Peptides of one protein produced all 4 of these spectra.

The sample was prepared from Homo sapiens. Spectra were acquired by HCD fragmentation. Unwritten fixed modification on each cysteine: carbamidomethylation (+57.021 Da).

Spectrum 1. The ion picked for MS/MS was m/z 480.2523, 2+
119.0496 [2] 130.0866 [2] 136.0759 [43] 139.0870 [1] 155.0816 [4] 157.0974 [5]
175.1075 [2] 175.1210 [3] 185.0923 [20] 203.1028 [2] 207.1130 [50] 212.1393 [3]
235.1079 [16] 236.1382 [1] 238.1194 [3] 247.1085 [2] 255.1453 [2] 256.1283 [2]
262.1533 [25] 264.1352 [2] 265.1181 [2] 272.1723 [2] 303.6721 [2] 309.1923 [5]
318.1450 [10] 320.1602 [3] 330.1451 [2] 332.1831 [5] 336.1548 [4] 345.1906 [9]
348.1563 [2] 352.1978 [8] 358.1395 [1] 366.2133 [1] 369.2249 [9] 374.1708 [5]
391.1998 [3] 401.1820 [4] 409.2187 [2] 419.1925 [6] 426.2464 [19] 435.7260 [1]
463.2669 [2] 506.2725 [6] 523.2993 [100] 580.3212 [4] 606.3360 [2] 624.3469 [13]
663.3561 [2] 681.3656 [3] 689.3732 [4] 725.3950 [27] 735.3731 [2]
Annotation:
mz,ion
175.1210,y1 +R
272.1723,y2 +P
369.2249,y3 +P
426.2464,y4 +G
523.2993,y5 +P
262.1533,y5^2
624.3469,y6 +T
725.3950,y7 +T
235.1079,b2 +AY
336.1548,b3 +T
255.1453,y2-17
352.1978,y3-17
409.2187,y4-17
506.2725,y5-17
606.3360,y6-18
303.6721,y6-18^2
435.7260,y8-18^2
318.1450,b3-18
419.1925,b4-18
207.1130,a2
155.0816,int PG
175.1075,int TT-28
185.0923,int TT-18
203.1028,int TT
238.1194,int TPG-18
247.1085,int YT-18
256.1283,int TPG
265.1181,int YT
136.0759,imm Y
Proposed sequence: AYTTPGPPR
Match probability: 99%

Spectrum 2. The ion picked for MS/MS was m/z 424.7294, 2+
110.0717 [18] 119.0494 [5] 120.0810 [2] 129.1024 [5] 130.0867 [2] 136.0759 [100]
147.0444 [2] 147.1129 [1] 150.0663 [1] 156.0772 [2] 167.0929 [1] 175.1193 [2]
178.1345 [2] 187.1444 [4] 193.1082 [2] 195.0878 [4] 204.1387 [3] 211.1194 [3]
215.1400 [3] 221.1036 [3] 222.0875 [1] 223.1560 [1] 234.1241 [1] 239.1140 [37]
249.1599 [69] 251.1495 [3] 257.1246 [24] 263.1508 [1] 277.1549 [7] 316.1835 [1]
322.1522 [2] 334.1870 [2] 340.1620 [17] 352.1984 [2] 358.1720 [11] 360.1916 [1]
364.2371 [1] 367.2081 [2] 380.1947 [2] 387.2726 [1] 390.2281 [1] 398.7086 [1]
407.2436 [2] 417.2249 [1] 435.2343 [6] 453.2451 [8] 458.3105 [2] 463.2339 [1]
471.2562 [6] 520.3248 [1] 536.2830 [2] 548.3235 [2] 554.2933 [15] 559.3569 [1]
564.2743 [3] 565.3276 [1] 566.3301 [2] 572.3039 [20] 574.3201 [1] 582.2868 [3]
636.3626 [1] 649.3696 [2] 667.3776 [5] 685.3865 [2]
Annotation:
mz,ion
257.1246,y2 +HT
358.1720,y3 +T
471.2562,y4 +L
572.3039,y5 +T
685.3865,y6 +L
277.1549,b2 +YL
239.1140,y2-18
340.1620,y3-18
453.2451,y4-18
554.2933,y5-18
667.3776,y6-18
360.1916,b3-18
574.3201,b5-18
249.1599,a2
187.1444,int LT-28
215.1400,int LT
334.1870,int LTH-18
352.1984,int LTH
110.0717,imm H
136.0759,imm Y
Proposed sequence: YLTLTHT
Match probability: 99%

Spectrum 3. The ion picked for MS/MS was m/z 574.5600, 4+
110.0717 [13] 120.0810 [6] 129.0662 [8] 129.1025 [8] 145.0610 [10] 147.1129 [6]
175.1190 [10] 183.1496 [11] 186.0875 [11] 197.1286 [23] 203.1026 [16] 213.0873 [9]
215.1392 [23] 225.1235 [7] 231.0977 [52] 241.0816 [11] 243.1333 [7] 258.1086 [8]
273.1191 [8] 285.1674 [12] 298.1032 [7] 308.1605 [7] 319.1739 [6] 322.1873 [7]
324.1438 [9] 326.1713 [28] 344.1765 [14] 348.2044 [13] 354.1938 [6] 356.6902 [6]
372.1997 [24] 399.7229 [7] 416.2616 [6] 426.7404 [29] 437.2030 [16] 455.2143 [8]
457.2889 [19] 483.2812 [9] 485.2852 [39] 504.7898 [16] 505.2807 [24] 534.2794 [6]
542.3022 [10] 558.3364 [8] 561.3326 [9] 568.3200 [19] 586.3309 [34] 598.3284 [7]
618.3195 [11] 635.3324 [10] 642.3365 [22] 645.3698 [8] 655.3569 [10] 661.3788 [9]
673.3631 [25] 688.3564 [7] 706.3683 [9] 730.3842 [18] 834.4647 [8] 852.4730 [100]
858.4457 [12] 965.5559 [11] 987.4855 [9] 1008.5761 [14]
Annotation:
mz,ion
147.1129,y1 +K
505.2807,y4 +WTA
642.3365,y5 +H
852.4730,y7 +PI
426.7404,y7^2
965.5559,y8 +I
483.2812,y8^2
598.3284,y10^2 +TE
285.1674,b2 +RQ
372.1997,b3 +S
485.2852,b4 +L
586.3309,b5 +T
673.3631,b6 +S
730.3842,b7 +G
858.4457,b8 +Q
987.4855,b9 +E
129.1025,y1-18
834.4647,y7-18
568.3200,b5-18
655.3569,b6-18
356.6902,b7-18^2
457.2889,a4
558.3364,a5
645.3698,a6
145.0610,int SG
186.0875,int GQ
197.1286,int LT-18
203.1026,int TE-28
213.0873,int TE-18
215.1392,int LT
225.1235,int EL-18
231.0977,int TE
243.1333,int EL
258.1086,int QE
273.1191,int SGQ
324.1438,int HW
348.2044,int PIH
534.2794,int PIHW
635.3324,int PIHWT
706.3683,int PIHWTA
110.0717,imm H
Proposed sequence: RQSLTSGQELTEIPIHWTAK
Match probability: 99%

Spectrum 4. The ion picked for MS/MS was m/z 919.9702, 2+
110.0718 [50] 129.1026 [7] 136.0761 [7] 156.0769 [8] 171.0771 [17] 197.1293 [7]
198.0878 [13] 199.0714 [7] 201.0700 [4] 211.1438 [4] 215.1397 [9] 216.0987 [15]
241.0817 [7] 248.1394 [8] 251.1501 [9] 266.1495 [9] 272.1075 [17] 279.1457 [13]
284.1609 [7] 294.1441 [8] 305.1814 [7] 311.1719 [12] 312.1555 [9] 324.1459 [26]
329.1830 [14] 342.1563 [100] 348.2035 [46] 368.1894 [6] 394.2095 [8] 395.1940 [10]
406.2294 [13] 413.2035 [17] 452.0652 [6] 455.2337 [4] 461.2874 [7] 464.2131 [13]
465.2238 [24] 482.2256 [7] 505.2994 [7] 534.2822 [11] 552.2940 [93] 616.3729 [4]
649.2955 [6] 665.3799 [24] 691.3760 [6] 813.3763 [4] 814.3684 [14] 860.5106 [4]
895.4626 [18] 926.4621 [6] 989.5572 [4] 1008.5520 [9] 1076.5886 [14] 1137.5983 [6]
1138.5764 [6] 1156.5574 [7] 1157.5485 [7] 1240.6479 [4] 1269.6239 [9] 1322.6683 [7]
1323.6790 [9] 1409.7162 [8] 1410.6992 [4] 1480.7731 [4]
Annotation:
mz,ion
342.1563,y2 +HW
552.2940,y4 +PI
665.3799,y5 +I
895.4626,y7 +TE
1008.5520,y8 +L
1137.5983,y9 +E
1322.6683,y11 +GQ
1409.7162,y12 +S
216.0987,b2 +QS
329.1830,b3 +L
324.1459,y2-18
534.2822,y4-18
198.0878,b2-18
199.0714,b2-17
311.1719,b3-18
312.1555,b3-17
413.2035,b4-17
813.3763,b8-18
814.3684,b8-17
926.4621,b9-18
1156.5574,b11-18
1157.5485,b11-17
1269.6239,b12-18
1480.7731,b14-17
197.1293,int LT-18
211.1438,int IP
215.1397,int LT
251.1501,int IH
348.2035,int PIH
461.2874,int IPIH
110.0718,imm H
1323.6790,y11 iso1
Proposed sequence: QSLTSGQELTEIPIHW
Match probability: 99%

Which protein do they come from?
Dipeptidase 2 (DPEP2, Q9H4A9).

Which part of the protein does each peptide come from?
AYTTPGPPR (33-41), YLTLTHT (210-216), RQSLTSGQELTEIPIHWTAK (436-455), QSLTSGQELTEIPIHW (437-452).

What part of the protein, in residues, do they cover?
Covered: 36 of 486 residues = 7%.